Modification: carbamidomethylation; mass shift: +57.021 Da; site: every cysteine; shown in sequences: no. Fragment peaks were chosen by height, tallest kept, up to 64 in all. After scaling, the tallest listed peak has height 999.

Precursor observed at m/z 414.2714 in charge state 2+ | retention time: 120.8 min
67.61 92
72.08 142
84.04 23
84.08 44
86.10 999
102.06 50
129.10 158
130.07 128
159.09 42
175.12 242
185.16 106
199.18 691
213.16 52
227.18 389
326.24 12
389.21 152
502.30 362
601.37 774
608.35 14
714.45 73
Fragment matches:
* 175.12 = y1 +R
* 389.21 = y3 +VD
* 502.30 = y4 +L
* 601.37 = y5 +V
* 714.45 = y6 +L
* 227.18 = b2 +LL
* 326.24 = b3 +V
* 199.18 = a2
* 185.16 = internal LV-28
* 213.16 = internal LV
* 72.08 = Imm-V
* 86.10 = Imm-L/I
Candidate peptides:
1. LLVLVDR, probability 99%
Modifications: none; Formula: C38H70N10O10; Calculated monoisotopic mass: 826.5276 Da; Precursor error: +0.7 ppm; Matched intensity: 88%; Bonds covered: 5 of 6; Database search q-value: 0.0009; Source protein: Diaminopimelate decarboxylase (lysA-II, Q88CF4); Residues: 217-223

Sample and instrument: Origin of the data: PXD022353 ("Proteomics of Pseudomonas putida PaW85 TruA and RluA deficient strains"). The sample material stems from Pseudomonas putida KT2440. Conditions of this sample: strain: PaW85 (KT2440 isogenic); material: whole cells; genotype: wild type; medium: M9 glucose + casamino acids; time: mid-log phase. Cleavage enzyme: trypsin. Spectra were acquired on LTQ Orbitrap XL.